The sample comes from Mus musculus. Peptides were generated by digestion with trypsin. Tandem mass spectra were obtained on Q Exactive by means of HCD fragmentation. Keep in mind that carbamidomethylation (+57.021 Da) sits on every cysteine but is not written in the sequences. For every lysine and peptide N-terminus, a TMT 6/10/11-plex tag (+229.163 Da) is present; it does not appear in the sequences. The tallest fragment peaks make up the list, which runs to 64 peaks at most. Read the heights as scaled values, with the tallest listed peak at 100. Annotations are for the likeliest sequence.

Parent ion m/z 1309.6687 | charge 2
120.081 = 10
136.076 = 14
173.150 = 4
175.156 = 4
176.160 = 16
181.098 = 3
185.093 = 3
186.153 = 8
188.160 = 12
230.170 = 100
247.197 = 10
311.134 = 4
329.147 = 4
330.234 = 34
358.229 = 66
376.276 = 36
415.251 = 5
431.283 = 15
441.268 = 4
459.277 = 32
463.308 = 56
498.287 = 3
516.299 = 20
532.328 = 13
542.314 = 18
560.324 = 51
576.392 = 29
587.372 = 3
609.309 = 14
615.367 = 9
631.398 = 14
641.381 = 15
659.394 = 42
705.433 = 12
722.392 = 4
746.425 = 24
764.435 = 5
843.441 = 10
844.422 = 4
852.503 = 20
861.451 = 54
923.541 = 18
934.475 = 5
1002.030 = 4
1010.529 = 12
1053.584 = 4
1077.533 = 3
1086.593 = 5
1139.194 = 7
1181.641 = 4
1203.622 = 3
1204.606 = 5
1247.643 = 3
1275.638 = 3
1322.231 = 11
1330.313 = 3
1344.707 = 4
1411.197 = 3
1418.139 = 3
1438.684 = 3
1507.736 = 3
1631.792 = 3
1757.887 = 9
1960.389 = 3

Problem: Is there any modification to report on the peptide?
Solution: Yes, namely deamidation on N6.

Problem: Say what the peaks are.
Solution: 230.170 -> intact tag; 358.229 -> b1; 463.308 -> y2; 861.451 -> b6; 560.324 -> b3; 659.394 -> b4; 376.276 -> y1; 330.234 -> a1; 459.277 -> b2; 576.392 -> y3; 746.425 -> b5; 852.503 -> y5; 923.541 -> y6; 542.314 -> b3-18; 431.283 -> a2; 641.381 -> b4-18; 631.398 -> a4; 136.076 -> immonium Y; 532.328 -> a3; 705.433 -> y4; 120.081 -> immonium F; 843.441 -> b6-18; 1757.887 -> y13; 1204.606 -> b9; 441.268 -> b2-18; 329.147 -> int QEA; 844.422 -> b6-17; 311.134 -> int QEA-18; 1247.643 -> a10; 1275.638 -> b10

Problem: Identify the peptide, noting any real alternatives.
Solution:
  QTTVSN(deam)SQQAYQEAFEISK, firm

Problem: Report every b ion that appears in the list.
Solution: b1, b2, b3, b4, b5, b6, b9 and b10.

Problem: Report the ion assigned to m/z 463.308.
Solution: m/z: 463.308 | Ion: y2 | Description: the last 2 residues (SK), charge 1+

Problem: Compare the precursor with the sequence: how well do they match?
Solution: That is an error of -1.9 ppm, since the calculated m/z is 1309.6711.

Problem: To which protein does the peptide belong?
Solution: 14-3-3 protein beta/alpha (Ywhab, Q9CQV8), residues 141 to 159.